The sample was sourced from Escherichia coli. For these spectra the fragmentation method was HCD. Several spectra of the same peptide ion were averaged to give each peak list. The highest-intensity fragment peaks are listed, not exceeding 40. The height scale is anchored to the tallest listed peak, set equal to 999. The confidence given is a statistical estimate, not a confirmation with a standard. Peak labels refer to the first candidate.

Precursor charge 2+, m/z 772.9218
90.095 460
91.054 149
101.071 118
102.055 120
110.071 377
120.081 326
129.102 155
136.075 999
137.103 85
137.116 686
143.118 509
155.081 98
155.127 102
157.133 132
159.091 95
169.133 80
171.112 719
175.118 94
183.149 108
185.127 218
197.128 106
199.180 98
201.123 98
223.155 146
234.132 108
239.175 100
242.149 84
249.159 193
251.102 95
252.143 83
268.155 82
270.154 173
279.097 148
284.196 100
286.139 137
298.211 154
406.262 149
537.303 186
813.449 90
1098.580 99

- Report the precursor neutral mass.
  In daltons, 1543.829, from (m/z − 1.00728) × 2.

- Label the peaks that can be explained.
  136.075: Y immonium
137.116: y1-H2O
143.118: a2
155.127: y1
171.112: b2
252.143: y2-H2O
270.154: y2
284.196: b3
286.139: internal GID
406.262: y3
537.303: y4
813.449: y6
1098.580: y9

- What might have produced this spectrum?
  VALYGIDYLMK[+8.0142]DK[+8.0142], 0.99